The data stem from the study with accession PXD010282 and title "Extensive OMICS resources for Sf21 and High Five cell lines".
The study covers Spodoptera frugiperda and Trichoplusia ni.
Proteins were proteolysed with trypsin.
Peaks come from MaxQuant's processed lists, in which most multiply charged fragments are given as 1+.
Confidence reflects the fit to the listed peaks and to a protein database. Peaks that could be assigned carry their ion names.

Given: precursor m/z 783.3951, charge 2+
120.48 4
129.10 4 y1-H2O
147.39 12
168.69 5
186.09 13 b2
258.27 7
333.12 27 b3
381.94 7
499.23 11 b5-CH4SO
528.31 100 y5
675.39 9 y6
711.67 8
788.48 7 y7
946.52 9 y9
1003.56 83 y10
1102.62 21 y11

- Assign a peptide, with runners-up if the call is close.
  #1 GQM[Oxidation]MVGSALFPQGVK [95%]

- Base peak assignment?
  The ion y5 gives the peak at m/z 528.31; it corresponds to the last 5 residues (PQGVK), charge 1+.

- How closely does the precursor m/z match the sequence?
  m/z calculated: 783.3944. Resulting error: +0.9 ppm.

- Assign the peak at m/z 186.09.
  The identity of the m/z 186.09 peak is b2: the first 2 residues (GQ), charge 1+.